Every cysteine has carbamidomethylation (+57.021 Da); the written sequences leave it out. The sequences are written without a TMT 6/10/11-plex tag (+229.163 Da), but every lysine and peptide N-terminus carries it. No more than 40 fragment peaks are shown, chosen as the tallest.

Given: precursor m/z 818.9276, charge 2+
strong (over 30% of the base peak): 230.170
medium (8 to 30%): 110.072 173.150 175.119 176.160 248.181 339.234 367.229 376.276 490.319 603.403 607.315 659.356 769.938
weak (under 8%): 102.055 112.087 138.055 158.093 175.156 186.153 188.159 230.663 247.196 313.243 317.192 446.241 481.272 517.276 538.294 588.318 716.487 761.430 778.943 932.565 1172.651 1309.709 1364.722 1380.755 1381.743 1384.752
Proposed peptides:
- HNGS[Phospho]SEILNK (prob. 95%)
PTMs: phosphorylation on S4 | Elemental formula: C61[13C]8H116N17[15N]2O24P | Monoisotopic mass: 1635.8387 Da | Precursor mass error: +1.2 ppm | Intensity explained: 60% | Bonds covered: 8 of 9 | Protein match: Disks large homolog 5 (DLG5, Q8TDM6) | Position in protein: 292-301 | Taxon: Homo sapiens | Measured neutral mass: 1635.841 Da | Order not shown by the fragments: S5-E6
Assigned peaks: tag ion at 230.170, y1+ at 376.276, p-H3PO4++ at 769.938, b1+ at 367.229, y2+ at 490.319, y3+ at 603.403, imm(H) at 110.072, a1+ at 339.234, b4-H3PO4+ at 607.315, b2+ at 481.272, y9-H3PO4+ at 1172.651, y4+ at 716.487, imm(E) at 102.055, b3+ at 538.294, y6+ at 932.565

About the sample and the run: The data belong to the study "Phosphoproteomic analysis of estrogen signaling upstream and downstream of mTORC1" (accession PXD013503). The sample under study is from Homo sapiens. Mass spectrometer: Q Exactive.